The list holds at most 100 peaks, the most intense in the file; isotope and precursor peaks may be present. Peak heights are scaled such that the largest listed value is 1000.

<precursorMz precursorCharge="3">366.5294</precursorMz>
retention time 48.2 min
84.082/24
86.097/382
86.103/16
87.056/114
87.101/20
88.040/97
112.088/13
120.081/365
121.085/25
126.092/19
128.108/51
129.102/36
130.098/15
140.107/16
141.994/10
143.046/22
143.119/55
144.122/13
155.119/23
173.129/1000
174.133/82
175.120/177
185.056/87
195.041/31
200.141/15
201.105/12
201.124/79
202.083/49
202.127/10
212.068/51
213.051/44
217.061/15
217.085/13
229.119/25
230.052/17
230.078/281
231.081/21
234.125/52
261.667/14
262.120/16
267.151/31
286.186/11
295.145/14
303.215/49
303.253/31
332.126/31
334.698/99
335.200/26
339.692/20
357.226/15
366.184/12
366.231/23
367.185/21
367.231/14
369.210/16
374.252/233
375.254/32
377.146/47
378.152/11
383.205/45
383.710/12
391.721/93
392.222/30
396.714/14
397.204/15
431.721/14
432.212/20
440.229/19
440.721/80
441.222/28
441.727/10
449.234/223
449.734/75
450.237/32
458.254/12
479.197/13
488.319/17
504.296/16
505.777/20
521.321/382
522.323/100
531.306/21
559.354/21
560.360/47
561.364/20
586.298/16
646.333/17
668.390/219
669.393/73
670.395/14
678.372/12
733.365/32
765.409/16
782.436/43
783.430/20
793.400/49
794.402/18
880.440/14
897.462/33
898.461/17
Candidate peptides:
1. SLDNFFAKR: 0.99
Molecular formula: C50H76N14O14; Precursor error: -0.2 ppm; Matched intensity: 82%; Bonds covered: 8 of 8; Protein: Protein CDV3 homolog (CDV3, Q9UKY7); Residues: 8-16; Species: Homo sapiens; Precursor neutral mass: 1096.566 Da
Annotation: a2 at 173.129; imm L/I at 86.097; y4 at 521.321; imm F at 120.081; DN internal at 230.078; y3 at 374.252; y7^2 at 449.234; y5 at 668.390; y1 at 175.120; imm N at 87.056; y4 isotope at 522.323; y5^2 at 334.698; imm D at 88.040; y6^2 at 391.721; a2 isotope at 174.133; y7-NH3^2 at 440.721; b2 at 201.124; y7^2 isotope at 449.734; y5 isotope at 669.393; NF-CO internal at 234.125; DN-CO internal at 202.083; y2 at 303.215; DNF internal at 377.146; y6-NH3^2 at 383.205; y6 at 782.436; y7 at 897.462; y3 isotope at 375.254; y7^2 2nd isotope at 450.237; FF-CO internal at 267.151; y6^2 isotope at 392.222; y7-NH3^2 isotope at 441.222; y5^2 isotope at 335.200; imm F isotope at 121.085; LD internal at 229.119; imm K-NH3 at 84.082; DN internal isotope at 231.081; imm L/I isotope at 87.101; y8^2 at 505.777; y7-H2O^2 at 440.229; y7 isotope at 898.461; NF internal at 262.120; y6-NH3 at 765.409; y4-NH3 at 504.296; y3-NH3 at 357.226; AK internal at 200.141; y5 2nd isotope at 670.395; FF internal at 295.145; y7-NH3 at 880.440; imm R-NH3 at 112.088; y6-NH3^2 isotope at 383.710; FFA internal at 366.184; DNF internal isotope at 378.152; y2-NH3 at 286.186; y7-NH3^2 2nd isotope at 441.727; b2 isotope at 202.127

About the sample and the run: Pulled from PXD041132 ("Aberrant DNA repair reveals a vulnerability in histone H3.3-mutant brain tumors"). Biological source: Homo sapiens. Sample conditions: strain: U2OS; material: cells (histone gel bands from total extract). Protein digestion was performed with trypsin. Fragment spectra were generated by HCD and measured on Q Exactive HF.